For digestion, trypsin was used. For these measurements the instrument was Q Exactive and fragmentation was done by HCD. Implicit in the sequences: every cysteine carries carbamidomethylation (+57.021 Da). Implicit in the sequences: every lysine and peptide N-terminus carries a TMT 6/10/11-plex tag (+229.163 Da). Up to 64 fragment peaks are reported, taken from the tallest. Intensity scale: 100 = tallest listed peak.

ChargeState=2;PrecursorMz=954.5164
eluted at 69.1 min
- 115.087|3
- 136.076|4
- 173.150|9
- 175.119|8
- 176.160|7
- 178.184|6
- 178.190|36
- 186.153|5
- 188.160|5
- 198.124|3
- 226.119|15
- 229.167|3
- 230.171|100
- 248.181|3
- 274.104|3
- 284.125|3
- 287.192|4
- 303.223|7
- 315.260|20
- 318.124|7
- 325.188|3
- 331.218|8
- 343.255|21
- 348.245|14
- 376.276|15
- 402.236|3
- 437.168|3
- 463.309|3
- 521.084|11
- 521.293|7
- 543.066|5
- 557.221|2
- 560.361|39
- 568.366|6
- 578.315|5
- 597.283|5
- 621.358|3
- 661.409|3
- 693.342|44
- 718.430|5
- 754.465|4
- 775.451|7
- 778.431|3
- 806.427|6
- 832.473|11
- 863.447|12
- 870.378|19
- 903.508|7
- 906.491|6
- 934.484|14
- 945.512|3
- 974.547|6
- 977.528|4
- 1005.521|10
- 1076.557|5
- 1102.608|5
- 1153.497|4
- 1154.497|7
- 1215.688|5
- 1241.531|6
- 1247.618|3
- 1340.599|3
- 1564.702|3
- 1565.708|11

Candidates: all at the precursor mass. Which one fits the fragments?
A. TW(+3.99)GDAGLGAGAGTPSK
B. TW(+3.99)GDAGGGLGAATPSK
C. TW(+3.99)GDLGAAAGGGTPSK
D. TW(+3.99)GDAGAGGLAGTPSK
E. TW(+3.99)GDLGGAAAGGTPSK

Which one? C, TW(+3.99)GDLGAAAGGGTPSK. Ion matches (b and y): 13 for A, 10 for B, 21 for C, 11 for D and 15 for E.

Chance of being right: 0.90
Ions assigned: 230.171 intact tag; 693.342 b4; 560.361 y3; 376.276 y1; 934.484 b7; 863.447 b6; 832.473 y7; 1005.521 b8; 331.218 b1; 775.451 y6; 521.293 b2; 903.508 y8; 303.223 a1; 974.547 y9; 906.491 a7; 806.427 b5; 1076.557 b9; 1102.608 y11; 718.430 y5; 578.315 b3; 1215.688 y12; 977.528 a8; 463.309 y2; 661.409 y4; 945.512 parent-H2O++; 1247.618 b12; 778.431 a5